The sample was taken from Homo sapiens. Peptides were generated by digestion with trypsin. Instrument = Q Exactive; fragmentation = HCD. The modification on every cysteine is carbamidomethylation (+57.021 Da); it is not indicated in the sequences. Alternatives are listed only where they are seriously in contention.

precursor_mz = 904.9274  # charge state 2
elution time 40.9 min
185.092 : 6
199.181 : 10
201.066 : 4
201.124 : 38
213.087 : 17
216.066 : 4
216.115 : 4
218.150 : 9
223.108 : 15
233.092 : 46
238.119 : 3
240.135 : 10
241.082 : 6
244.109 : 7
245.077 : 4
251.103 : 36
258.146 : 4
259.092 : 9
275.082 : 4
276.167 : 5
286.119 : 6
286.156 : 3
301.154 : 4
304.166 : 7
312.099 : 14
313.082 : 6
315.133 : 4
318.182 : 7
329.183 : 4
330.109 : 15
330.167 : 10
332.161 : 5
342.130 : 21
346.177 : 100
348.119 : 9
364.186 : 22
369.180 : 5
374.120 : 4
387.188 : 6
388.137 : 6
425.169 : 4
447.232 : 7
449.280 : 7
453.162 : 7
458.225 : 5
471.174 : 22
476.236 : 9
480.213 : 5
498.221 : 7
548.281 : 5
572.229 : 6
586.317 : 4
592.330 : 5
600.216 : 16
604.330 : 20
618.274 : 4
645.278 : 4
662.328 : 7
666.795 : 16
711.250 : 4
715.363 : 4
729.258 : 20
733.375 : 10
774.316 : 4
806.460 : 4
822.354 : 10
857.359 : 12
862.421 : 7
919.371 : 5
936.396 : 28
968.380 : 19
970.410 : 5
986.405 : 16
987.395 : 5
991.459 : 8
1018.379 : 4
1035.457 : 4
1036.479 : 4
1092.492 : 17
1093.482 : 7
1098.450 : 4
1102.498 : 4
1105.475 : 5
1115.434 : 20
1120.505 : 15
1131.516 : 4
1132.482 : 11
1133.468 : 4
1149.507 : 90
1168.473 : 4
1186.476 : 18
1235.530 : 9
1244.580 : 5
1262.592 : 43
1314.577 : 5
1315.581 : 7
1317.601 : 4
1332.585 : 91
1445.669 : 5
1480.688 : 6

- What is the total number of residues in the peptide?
  The peptide is 15 residues long.

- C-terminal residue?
  Lysine, i.e. K.

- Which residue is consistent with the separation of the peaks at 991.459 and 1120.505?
  The step is 129.046; glutamate (E) has residue mass 129.043 and matches it.

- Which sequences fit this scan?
  YSLIPDEEEEKEEAK
ID confidence: confident
Competing matches: none

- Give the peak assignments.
  m/z 185.092: PD-CO internal
m/z 201.124: y2-NH3
m/z 213.087: PD internal
m/z 218.150: y2
m/z 223.108: a2
m/z 233.092: b2-H2O
m/z 240.135: EK-H2O internal
m/z 241.082: EE-H2O internal
m/z 245.077: DE internal
m/z 251.103: b2
m/z 258.146: EK internal
m/z 259.092: EE internal
m/z 329.183: y3-H2O
m/z 330.167: y3-NH3
m/z 342.130: PDE internal
m/z 346.177: b3-H2O
m/z 364.186: b3
m/z 369.180: EEK-H2O internal
m/z 374.120: DEE internal
m/z 387.188: EEK internal
m/z 388.137: EEE internal
m/z 458.225: y4-H2O
m/z 471.174: PDEE internal
m/z 476.236: y4
m/z 586.317: y5-H2O
m/z 600.216: PDEEE internal
m/z 604.330: y5
m/z 618.274: y10++
m/z 666.795: y11++
m/z 715.363: y6-H2O
m/z 729.258: PDEEEE internal
m/z 733.375: y6
m/z 862.421: y7
m/z 991.459: y8
m/z 1102.498: y9-H2O
m/z 1120.505: y9
m/z 1235.530: y10
m/z 1314.577: y11-H2O
m/z 1315.581: y11-H2O 13C
m/z 1332.585: y11
m/z 1445.669: y12

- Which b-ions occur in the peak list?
  b2 and b3.

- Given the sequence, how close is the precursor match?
  Calculation gives m/z 904.9255, hence an error of +2.2 ppm.